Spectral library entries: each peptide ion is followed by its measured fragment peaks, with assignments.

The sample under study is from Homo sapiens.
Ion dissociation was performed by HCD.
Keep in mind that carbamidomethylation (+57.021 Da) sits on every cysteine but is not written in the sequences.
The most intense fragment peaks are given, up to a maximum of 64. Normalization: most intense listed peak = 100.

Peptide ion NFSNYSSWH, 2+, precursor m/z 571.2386
    mass:110.071 | h:13 | assignment:imm. H
    mass:120.081 | h:47 | assignment:imm. F
    mass:129.103 | h:3
    mass:130.065 | h:14
    mass:136.076 | h:6 | assignment:imm. Y
    mass:156.077 | h:48 | assignment:y1
    mass:159.091 | h:6 | assignment:imm. W
    mass:172.076 | h:4
    mass:175.086 | h:11
    mass:189.102 | h:2
    mass:202.082 | h:6 | assignment:internal-SN
    mass:207.113 | h:3
    mass:216.113 | h:2
    mass:217.097 | h:23
    mass:234.123 | h:100 | assignment:a2
    mass:245.092 | h:14 | assignment:b2-NH3
    mass:250.118 | h:2 | assignment:internal-NY-CO
    mass:251.103 | h:2 | assignment:internal-YS
    mass:262.118 | h:26 | assignment:b2
    mass:278.113 | h:3 | assignment:internal-NY
    mass:314.113 | h:5
    mass:315.096 | h:4
    mass:320.123 | h:3
    mass:324.145 | h:4 | assignment:y2-H2O
    mass:325.127 | h:5
    mass:331.139 | h:7 | assignment:b3-H2O
    mass:332.120 | h:3 | assignment:b3-NH3
    mass:342.155 | h:22 | assignment:y2
    mass:343.163 | h:4
    mass:349.151 | h:6 | assignment:b3
    mass:359.133 | h:3
    mass:365.146 | h:6 | assignment:internal-SNY
    mass:429.188 | h:15 | assignment:y3
    mass:434.166 | h:3
    mass:452.175 | h:2 | assignment:internal-SNYS
    mass:480.200 | h:2
    mass:486.162 | h:2
    mass:498.210 | h:3 | assignment:y4-H2O
    mass:503.188 | h:4
    mass:504.177 | h:2
    mass:506.204 | h:3
    mass:516.220 | h:26 | assignment:y4
    mass:519.208 | h:3
    mass:521.200 | h:3
    mass:522.196 | h:3
    mass:554.208 | h:2
    mass:620.248 | h:2
    mass:661.278 | h:2 | assignment:y5-H2O
    mass:679.282 | h:17 | assignment:y5
    mass:689.266 | h:2
    mass:690.256 | h:3
    mass:697.289 | h:2
    mass:707.279 | h:5
    mass:708.271 | h:3
    mass:725.290 | h:2
    mass:776.301 | h:4 | assignment:y6-NH3
    mass:793.326 | h:17 | assignment:y6
    mass:844.343 | h:2
    mass:845.328 | h:3
    mass:862.342 | h:6 | assignment:y7-H2O
    mass:863.337 | h:6 | assignment:y7-NH3
    mass:880.357 | h:50 | assignment:y7
    mass:1019.396 | h:3
    mass:1037.411 | h:14
Confidence: confident, 99%

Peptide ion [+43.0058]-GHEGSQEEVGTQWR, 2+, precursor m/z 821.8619
    mass:129.102 | h:5
    mass:147.112 | h:8
    mass:175.119 | h:17 | assignment:y1
    mass:181.403 | h:4
    mass:200.139 | h:24
    mass:210.098 | h:6 | assignment:a2
    mass:212.104 | h:6
    mass:228.134 | h:21
    mass:238.094 | h:44 | assignment:b2
    mass:300.770 | h:4
    mass:339.142 | h:8 | assignment:a3
    mass:367.138 | h:35 | assignment:b3
    mass:372.158 | h:4
    mass:424.155 | h:8 | assignment:b4
    mass:478.236 | h:5
    mass:489.260 | h:7 | assignment:y3
    mass:578.323 | h:5
    mass:647.326 | h:24 | assignment:y5
    mass:686.844 | h:34
    mass:687.361 | h:8
    mass:706.368 | h:5
    mass:727.302 | h:6
    mass:746.404 | h:6 | assignment:y6
    mass:747.395 | h:6
    mass:757.630 | h:6
    mass:758.411 | h:6
    mass:768.301 | h:6 | assignment:b7
    mass:770.363 | h:7
    mass:771.852 | h:40 | assignment:y13++
    mass:782.833 | h:6
    mass:783.335 | h:7
    mass:800.357 | h:44
    mass:804.347 | h:20
    mass:804.836 | h:9
    mass:807.419 | h:7
    mass:812.852 | h:28 | assignment:precursor-H2O++
    mass:813.352 | h:100 | assignment:precursor-NH3++
    mass:875.439 | h:11 | assignment:y7
    mass:897.331 | h:7 | assignment:b8
    mass:1004.476 | h:21 | assignment:y8
    mass:1005.464 | h:6
    mass:1089.518 | h:7
    mass:1132.533 | h:8 | assignment:y9
    mass:1176.552 | h:32
    mass:1219.561 | h:9 | assignment:y10
    mass:1276.588 | h:54 | assignment:y11
    mass:1405.635 | h:27 | assignment:y12
Confidence: confident, 99%

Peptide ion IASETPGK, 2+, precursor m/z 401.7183
    mass:111.044 | h:11
    mass:111.081 | h:2
    mass:119.086 | h:2
    mass:121.101 | h:2
    mass:123.117 | h:3
    mass:127.112 | h:17
    mass:129.055 | h:10
    mass:129.064 | h:2
    mass:129.103 | h:12 | assignment:y1-H2O
    mass:130.086 | h:3 | assignment:y1-NH3
    mass:133.102 | h:3
    mass:139.113 | h:2
    mass:145.050 | h:2
    mass:147.113 | h:6 | assignment:y1
    mass:157.133 | h:53 | assignment:a2
    mass:159.889 | h:2
    mass:162.709 | h:2
    mass:171.114 | h:3
    mass:173.093 | h:2
    mass:173.134 | h:4
    mass:175.120 | h:2
    mass:178.383 | h:2
    mass:185.128 | h:24 | assignment:b2
    mass:186.123 | h:3 | assignment:y2-H2O
    mass:189.093 | h:2
    mass:194.240 | h:2
    mass:198.135 | h:2
    mass:202.584 | h:2
    mass:204.134 | h:7 | assignment:y2
    mass:207.855 | h:2
    mass:217.081 | h:3 | assignment:internal-SE
    mass:221.086 | h:3
    mass:225.043 | h:5
    mass:239.095 | h:5
    mass:283.176 | h:12 | assignment:y3-H2O
    mass:295.101 | h:5
    mass:300.651 | h:4 | assignment:y6-H2O++
    mass:301.186 | h:100 | assignment:y3
    mass:395.333 | h:3
    mass:513.266 | h:5 | assignment:y5-H2O
    mass:600.298 | h:6 | assignment:y6-H2O
    mass:618.308 | h:69 | assignment:y6
    mass:671.334 | h:19 | assignment:y7-H2O
    mass:689.344 | h:40 | assignment:y7
    mass:786.588 | h:3
Confidence: confident, 99%